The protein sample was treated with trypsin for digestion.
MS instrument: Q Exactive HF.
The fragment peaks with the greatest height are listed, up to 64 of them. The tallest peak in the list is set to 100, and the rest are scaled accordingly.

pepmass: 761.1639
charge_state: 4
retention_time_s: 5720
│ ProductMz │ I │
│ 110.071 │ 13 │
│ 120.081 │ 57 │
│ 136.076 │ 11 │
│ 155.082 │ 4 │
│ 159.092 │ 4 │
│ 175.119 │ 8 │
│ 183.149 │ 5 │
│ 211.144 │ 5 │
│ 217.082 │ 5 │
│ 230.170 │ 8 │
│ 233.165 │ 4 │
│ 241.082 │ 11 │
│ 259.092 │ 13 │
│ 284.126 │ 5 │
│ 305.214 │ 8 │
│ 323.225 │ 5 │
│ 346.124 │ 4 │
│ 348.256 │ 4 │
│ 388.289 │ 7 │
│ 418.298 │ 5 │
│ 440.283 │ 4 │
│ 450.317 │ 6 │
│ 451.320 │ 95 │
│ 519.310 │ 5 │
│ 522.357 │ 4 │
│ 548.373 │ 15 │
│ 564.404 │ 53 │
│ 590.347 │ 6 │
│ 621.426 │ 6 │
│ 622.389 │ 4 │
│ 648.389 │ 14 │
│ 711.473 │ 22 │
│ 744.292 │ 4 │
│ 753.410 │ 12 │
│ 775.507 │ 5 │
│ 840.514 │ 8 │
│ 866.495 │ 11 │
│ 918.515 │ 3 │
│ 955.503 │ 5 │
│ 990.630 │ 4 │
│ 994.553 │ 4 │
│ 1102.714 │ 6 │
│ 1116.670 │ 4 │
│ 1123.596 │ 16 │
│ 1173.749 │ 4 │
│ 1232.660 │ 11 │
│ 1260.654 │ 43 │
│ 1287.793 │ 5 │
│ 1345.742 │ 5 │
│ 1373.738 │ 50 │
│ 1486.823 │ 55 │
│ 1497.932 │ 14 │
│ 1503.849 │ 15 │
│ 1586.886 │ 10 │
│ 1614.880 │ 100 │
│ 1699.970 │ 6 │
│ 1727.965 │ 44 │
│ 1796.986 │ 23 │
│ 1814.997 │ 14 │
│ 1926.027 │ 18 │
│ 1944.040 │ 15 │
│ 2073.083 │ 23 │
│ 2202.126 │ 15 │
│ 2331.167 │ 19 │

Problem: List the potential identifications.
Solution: (tmtpro)-VDAYIQEHLLQISEEEEFLK(tmtpro) (near certain, 99%)

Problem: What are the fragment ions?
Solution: 110.071 is imm H; 120.081 is imm F; 136.076 is imm Y; 217.082 is internal-SE; 241.082 is internal-EE-H2O; 259.092 is internal-EE; 305.214 is intact tag; 346.124 is internal-SEE; 451.320 is y1; 519.310 is b2; 564.404 is y2; 590.347 is b3; 711.473 is y3; 753.410 is b4; 840.514 is y4; 866.495 is b5; 994.553 is b6; 1123.596 is b7; 1232.660 is a8; 1260.654 is b8; 1345.742 is a9; 1373.738 is b9; 1486.823 is b10; 1586.886 is a11; 1614.880 is b11; 1699.970 is a12; 1727.965 is b12; 1796.986 is b13-H2O; 1814.997 is b13; 1926.027 is b14-H2O; 1944.040 is b14; 2073.083 is b15; 2202.126 is b16; 2331.167 is b17

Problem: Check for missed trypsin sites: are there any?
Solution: Count: 0.

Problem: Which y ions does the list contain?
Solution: y1, y2, y3 and y4.